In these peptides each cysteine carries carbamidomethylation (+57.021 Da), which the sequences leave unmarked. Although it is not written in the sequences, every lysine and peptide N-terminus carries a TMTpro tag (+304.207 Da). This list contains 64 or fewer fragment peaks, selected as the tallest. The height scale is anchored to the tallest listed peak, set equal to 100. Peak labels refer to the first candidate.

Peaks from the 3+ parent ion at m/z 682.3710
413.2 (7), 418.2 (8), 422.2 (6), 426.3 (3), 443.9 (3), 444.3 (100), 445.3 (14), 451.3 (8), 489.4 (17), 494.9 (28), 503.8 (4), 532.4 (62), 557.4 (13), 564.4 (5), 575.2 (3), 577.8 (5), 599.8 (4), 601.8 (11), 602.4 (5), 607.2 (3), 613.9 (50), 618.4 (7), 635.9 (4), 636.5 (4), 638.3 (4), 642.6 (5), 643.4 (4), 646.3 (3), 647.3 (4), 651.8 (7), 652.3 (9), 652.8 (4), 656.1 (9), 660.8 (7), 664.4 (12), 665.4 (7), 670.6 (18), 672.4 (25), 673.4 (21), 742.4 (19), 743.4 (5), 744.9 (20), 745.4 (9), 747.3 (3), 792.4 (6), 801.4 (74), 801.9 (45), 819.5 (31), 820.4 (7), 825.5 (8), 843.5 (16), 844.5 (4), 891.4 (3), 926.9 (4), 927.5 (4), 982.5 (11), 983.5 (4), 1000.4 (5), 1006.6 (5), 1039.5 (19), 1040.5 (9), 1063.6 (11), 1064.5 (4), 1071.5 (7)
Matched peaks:
  444.3 y4
  801.4 b12^2+
  532.4 b8^2+
  613.9 b9^2+
  819.5 y7
  672.4 y6
  744.9 b11^2+
  1039.5 y9
  742.4 b5
  489.4 b2
  843.5 b6
  445.3 y4 M+1
  557.4 y5
  982.5 y8
  601.8 y10^2+
  1063.6 b8
  1040.5 y9 M+1
  652.3 y11^2+
  825.5 b6-H2O
  418.2 b1
  820.4 y7 M+1
  1006.6 b7
  743.4 b5 M+1
  844.5 b6 M+1
  983.5 y8 M+1
  1064.5 b8 M+1
  643.4 b4
  426.3 y4-H2O
Best match: IAPGVTYGYFDIPTAR
P(correct): 0.99
Close rivals: nothing close
PTMs: only the fixed ones | Calculated monoisotopic mass: 2044.0954 Da | Error: -2.1 ppm | Matched intensity: 66% | Bonds covered: 11 of 15 | Protein: Phosphodiester glycosidase domain-containing protein (KY5_0768, A0A291Q2S0) | Protein positions: 55-70 | Organism: Streptomyces formicae | Observed mass: 2044.091 Da

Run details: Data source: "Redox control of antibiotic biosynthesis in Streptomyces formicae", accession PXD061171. Sample from Streptomyces formicae. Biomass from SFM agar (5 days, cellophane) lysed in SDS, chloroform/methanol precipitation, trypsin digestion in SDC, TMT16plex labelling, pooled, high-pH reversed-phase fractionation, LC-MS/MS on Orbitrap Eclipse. Conditions of this sample: material: whole-cell biomass; medium: SFM agar; time: 5 days growth. Digestion protease: trypsin. Peptides were fragmented with CID and the spectra were recorded on Orbitrap Eclipse. MS2 resolution: low (0.5 m/z tolerance).